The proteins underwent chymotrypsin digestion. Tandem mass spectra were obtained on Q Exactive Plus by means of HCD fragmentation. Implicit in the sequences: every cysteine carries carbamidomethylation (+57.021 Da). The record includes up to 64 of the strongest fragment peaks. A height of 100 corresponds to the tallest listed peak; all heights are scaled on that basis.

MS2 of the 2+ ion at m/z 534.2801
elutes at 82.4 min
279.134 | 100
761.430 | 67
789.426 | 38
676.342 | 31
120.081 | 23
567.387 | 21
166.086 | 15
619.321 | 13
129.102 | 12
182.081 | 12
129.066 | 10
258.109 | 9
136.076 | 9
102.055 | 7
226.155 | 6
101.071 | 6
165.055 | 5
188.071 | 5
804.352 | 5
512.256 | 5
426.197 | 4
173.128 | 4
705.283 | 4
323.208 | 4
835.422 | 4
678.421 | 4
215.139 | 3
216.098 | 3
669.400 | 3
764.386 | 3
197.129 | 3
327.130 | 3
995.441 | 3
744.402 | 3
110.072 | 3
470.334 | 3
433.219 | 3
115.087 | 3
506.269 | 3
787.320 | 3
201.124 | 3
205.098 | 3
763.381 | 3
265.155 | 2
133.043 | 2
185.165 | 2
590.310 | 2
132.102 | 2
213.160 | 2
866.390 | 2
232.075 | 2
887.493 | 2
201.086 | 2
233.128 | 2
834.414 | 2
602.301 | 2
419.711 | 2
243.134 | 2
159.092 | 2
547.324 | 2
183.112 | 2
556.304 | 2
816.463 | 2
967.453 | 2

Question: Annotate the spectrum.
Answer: [(182.081, "y1 +Y"), (279.134, "y2 +P"), (764.386, "y7"), (619.321, "b5"), (676.342, "b6 +G"), (789.426, "b7 +I"), (761.430, "a7"), (173.128, "int. TV-CO"), (183.112, "int. TV-H2O"), (201.124, "int. TV"), (120.081, "imm(F)"), (136.076, "imm(Y)")]

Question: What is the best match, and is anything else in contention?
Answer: RFTVDGIPY
Confidence in the match: 98%

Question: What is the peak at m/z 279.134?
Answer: Ion: y2. m/z: 279.134. Corresponds to the last 2 residues (PY), charge 1+.

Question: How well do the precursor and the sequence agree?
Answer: The calculated value is m/z 534.2796, and the resulting error is +0.8 ppm.

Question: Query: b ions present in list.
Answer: b5, b6 and b7.